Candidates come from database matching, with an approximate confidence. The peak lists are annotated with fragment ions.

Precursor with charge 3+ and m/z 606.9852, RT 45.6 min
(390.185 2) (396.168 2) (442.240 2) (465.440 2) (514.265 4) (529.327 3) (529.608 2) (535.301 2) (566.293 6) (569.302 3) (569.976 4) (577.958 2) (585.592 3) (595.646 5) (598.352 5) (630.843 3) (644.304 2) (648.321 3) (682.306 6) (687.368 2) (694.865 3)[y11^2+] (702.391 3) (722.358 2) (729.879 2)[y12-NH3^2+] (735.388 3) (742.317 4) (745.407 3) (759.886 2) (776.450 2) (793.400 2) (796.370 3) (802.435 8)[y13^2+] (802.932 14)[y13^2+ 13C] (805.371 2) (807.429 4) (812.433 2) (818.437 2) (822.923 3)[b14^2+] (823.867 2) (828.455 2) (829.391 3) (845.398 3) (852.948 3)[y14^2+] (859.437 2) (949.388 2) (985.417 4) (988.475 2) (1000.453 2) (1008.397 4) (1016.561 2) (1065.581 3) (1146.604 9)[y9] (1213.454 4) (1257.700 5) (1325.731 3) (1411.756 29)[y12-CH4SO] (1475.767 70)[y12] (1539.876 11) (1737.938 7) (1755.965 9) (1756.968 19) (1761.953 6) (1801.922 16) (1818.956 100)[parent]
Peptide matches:
- NTKSEIAELNRM[Oxidation]IQR [0.90]
Modifications: oxidation on M12; Formula: C74H131N25O26S; Calculated mass: 1817.9418 Da; Precursor mass error: -4.4 ppm; Matched intensity: 54%; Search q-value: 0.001; Protein match: Keratin, type II cytoskeletal 4 (KRT4, P19013); Measured neutral mass: 1817.934 Da; Stretches of unproven order: E5-I6, A7-Q14

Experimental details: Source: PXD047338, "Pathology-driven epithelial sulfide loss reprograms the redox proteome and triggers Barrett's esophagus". Sample: Homo sapiens. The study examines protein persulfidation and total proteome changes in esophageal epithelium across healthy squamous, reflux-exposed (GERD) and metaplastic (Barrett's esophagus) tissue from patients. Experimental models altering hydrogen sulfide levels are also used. The sample: material: esophageal biopsy. Protein digestion was performed with trypsin. The instrument was timsTOF Pro 2.